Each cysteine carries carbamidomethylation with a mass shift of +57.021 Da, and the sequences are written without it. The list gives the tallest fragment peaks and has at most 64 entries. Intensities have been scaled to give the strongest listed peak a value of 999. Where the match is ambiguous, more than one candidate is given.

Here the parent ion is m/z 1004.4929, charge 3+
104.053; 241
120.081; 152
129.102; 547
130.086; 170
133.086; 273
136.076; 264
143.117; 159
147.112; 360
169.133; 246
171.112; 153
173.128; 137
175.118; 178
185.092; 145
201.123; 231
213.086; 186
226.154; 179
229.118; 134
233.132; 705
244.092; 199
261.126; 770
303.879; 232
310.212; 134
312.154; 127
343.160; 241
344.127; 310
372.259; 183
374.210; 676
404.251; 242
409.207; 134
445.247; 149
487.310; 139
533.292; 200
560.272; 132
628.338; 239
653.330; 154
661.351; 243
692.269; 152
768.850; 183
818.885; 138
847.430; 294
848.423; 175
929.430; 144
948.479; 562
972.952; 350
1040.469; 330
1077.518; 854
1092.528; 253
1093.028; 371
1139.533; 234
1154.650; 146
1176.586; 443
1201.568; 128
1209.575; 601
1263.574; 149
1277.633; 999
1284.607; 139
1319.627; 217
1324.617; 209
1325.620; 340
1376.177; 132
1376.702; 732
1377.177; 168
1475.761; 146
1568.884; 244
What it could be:
#1 M(ox)LLADQGQSW(kyn)KEEVVTVETWQEGSLK (prob. 80%)
#2 another sequence or form (prob. 20%)
Precursor neutral mass: 3010.457 Da
Peaks accounted for:
104.053; 241 = Imm-M
120.081; 152 = unknown
129.102; 547 = y1-H2O
130.086; 170 = y1-NH3
133.086; 273 = unknown
136.076; 264 = unknown
143.117; 159 = unknown
147.112; 360 = y1
169.133; 246 = unknown
171.112; 153 = unknown
173.128; 137 = internal VT-CO
175.118; 178 = unknown
185.092; 145 = unknown
201.123; 231 = internal VT
213.086; 186 = unknown
226.154; 179 = unknown
229.118; 134 = internal EV
233.132; 705 = a2
244.092; 199 = internal DQ
261.126; 770 = b2
303.879; 232 = unknown
310.212; 134 = b3-CH4SO
312.154; 127 = unknown
343.160; 241 = unknown
344.127; 310 = unknown
372.259; 183 = unknown
374.210; 676 = b3
404.251; 242 = y4
409.207; 134 = unknown
445.247; 149 = b4
487.310; 139 = unknown
533.292; 200 = y5
560.272; 132 = b5
628.338; 239 = unknown
653.330; 154 = unknown
661.351; 243 = y6
692.269; 152 = unknown
768.850; 183 = b13^2+
818.885; 138 = unknown
847.430; 294 = y7
848.423; 175 = unknown
929.430; 144 = unknown
948.479; 562 = y8
972.952; 350 = unknown
1040.469; 330 = unknown
1077.518; 854 = y9
1092.528; 253 = unknown
1093.028; 371 = unknown
1139.533; 234 = unknown
1154.650; 146 = unknown
1176.586; 443 = y10
1201.568; 128 = unknown
1209.575; 601 = unknown
1263.574; 149 = unknown
1277.633; 999 = y11
1284.607; 139 = unknown
1319.627; 217 = y23^2+
1324.617; 209 = b23-NH3^2+
1325.620; 340 = unknown
1376.177; 132 = y24^2+
1376.702; 732 = y12
1377.177; 168 = unknown
1475.761; 146 = y13
1568.884; 244 = unknown

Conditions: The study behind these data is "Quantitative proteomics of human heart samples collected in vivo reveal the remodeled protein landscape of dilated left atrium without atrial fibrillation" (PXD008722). The biological material was derived from Homo sapiens. The sample: material: right atrium biopsy; clinical group: mitral valve regurgitation; fraction: 11. Digestion enzyme: trypsin. Measured on Q Exactive (HCD).